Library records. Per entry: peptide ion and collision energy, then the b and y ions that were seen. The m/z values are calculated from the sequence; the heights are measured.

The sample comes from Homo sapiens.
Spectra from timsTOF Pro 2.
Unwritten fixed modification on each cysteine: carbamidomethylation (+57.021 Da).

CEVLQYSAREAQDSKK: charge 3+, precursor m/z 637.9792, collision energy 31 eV
mz=290.081 RelativeIntensity=49 label=b2
mz=362.240 RelativeIntensity=25 label=y3
mz=389.149 RelativeIntensity=76 label=b3
mz=481.257 RelativeIntensity=53 label=y8²⁺
mz=502.233 RelativeIntensity=38 label=b4
mz=516.775 RelativeIntensity=89 label=y9²⁺
mz=560.291 RelativeIntensity=65 label=y10²⁺
mz=641.823 RelativeIntensity=62 label=y11²⁺
mz=676.362 RelativeIntensity=45 label=y6
mz=705.852 RelativeIntensity=45 label=y12²⁺
mz=718.335 RelativeIntensity=63 label=b12²⁺
mz=762.394 RelativeIntensity=100 label=y13²⁺
mz=775.849 RelativeIntensity=61 label=b13²⁺
mz=793.355 RelativeIntensity=13 label=b6
mz=811.928 RelativeIntensity=12 label=y14²⁺
mz=876.450 RelativeIntensity=43 label=y15²⁺
mz=1107.525 RelativeIntensity=45 label=b9

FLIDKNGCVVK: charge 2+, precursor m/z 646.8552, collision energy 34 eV
mz=261.160 RelativeIntensity=53 label=b2
mz=562.302 RelativeIntensity=50 label=y5
mz=617.366 RelativeIntensity=59 label=b5
mz=676.345 RelativeIntensity=45 label=y6
mz=804.440 RelativeIntensity=46 label=y7
mz=919.467 RelativeIntensity=100 label=y8
mz=1032.551 RelativeIntensity=68 label=y9
mz=1047.529 RelativeIntensity=47 label=b9
mz=1146.598 RelativeIntensity=31 label=b10

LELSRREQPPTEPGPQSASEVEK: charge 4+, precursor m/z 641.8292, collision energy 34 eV
mz=442.751 RelativeIntensity=20 label=b7²⁺
mz=443.250 RelativeIntensity=30 label=b4
mz=487.743 RelativeIntensity=26 label=y9²⁺
mz=504.266 RelativeIntensity=20 label=y4
mz=506.780 RelativeIntensity=33 label=b8²⁺
mz=516.254 RelativeIntensity=21 label=y10²⁺
mz=564.780 RelativeIntensity=27 label=y11²⁺
mz=591.298 RelativeIntensity=16 label=y5
mz=654.357 RelativeIntensity=44 label=b11²⁺
mz=662.336 RelativeIntensity=11 label=y6
mz=718.878 RelativeIntensity=100 label=b12²⁺
mz=749.368 RelativeIntensity=41 label=y7
mz=767.405 RelativeIntensity=25 label=b13²⁺
mz=795.915 RelativeIntensity=46 label=b14²⁺
mz=877.426 RelativeIntensity=21 label=y8
mz=884.495 RelativeIntensity=11 label=b7
mz=908.471 RelativeIntensity=28 label=b16²⁺
mz=974.479 RelativeIntensity=17 label=y9
mz=1031.500 RelativeIntensity=16 label=y10
mz=1095.543 RelativeIntensity=40 label=b20²⁺
mz=1128.553 RelativeIntensity=16 label=y11
mz=1209.598 RelativeIntensity=12 label=b22²⁺

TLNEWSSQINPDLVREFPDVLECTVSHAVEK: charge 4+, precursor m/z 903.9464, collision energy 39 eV
mz=329.182 RelativeIntensity=75 label=b3
mz=385.214 RelativeIntensity=87 label=y7²⁺
mz=446.261 RelativeIntensity=64 label=y4
mz=458.225 RelativeIntensity=88 label=b4
mz=515.753 RelativeIntensity=68 label=y9²⁺
mz=644.304 RelativeIntensity=100 label=b5
mz=686.350 RelativeIntensity=75 label=y12²⁺
mz=731.336 RelativeIntensity=75 label=b6
mz=769.420 RelativeIntensity=47 label=y7
mz=792.390 RelativeIntensity=84 label=y14²⁺
mz=818.368 RelativeIntensity=91 label=b7
mz=870.468 RelativeIntensity=45 label=y8
mz=946.427 RelativeIntensity=50 label=b8
mz=1015.503 RelativeIntensity=81 label=b17²⁺
mz=1030.499 RelativeIntensity=39 label=y9
mz=1059.510 RelativeIntensity=47 label=b9
mz=1114.573 RelativeIntensity=71 label=y19²⁺
mz=1121.542 RelativeIntensity=30 label=b19²⁺
mz=1172.086 RelativeIntensity=87 label=y20²⁺
mz=1220.612 RelativeIntensity=83 label=y21²⁺
mz=1270.606 RelativeIntensity=43 label=b11
mz=1272.625 RelativeIntensity=31 label=y11
mz=1277.634 RelativeIntensity=66 label=y22²⁺
mz=1334.176 RelativeIntensity=68 label=y23²⁺
mz=1486.721 RelativeIntensity=84 label=y13